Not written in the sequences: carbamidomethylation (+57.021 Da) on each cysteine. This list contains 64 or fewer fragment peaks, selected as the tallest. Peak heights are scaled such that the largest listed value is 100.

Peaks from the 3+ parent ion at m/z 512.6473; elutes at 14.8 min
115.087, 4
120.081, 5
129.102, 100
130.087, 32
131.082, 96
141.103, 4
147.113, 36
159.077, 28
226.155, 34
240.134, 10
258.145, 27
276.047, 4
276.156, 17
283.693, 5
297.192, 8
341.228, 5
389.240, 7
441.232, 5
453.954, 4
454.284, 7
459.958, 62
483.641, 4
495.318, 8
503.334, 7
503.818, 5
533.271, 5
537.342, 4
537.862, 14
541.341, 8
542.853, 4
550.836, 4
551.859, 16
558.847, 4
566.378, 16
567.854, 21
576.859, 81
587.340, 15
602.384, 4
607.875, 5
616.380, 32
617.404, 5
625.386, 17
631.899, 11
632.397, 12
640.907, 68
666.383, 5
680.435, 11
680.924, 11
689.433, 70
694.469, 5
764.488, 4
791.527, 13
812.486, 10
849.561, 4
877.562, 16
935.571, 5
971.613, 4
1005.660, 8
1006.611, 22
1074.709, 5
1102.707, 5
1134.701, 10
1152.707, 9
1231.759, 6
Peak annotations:
147.113	y1 +K
276.156	y2 +E
389.240	y3 +L
587.340	y5 +PT
812.486	y7 +PK
541.341	y9++ +LR
1152.707	y10 +A
576.859	y10++
640.907	y11++ +K
689.433	y12++ +P
459.958	y12+++
159.077	b2 +SA
129.102	y1-H2O
130.087	y1-NH3
258.145	y2-H2O
1134.701	y10-H2O
567.854	y10-H2O++
631.899	y11-H2O++
632.397	y11-NH3++
680.435	y12-H2O++
680.924	y12-NH3++
131.082	a2
226.155	internal-PK
297.192	internal-APK
341.228	internal-ALR
441.232	internal-PTLE
537.342	internal-PKPTL
566.378	internal-PKALR
666.383	internal-PKPTLE
Likeliest peptide: SAPKALRPKPTLEK 99%
Chemical formula: C69H122N20O19
Calculated mass: 1534.9195 Da
Mass error: +0.4 ppm
Share of listed intensity explained: 75%
Cleavages seen: 9 of 13
Observed mass: 1534.920 Da

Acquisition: The peptide ions were fragmented by HCD. The peptides are synthetic standards.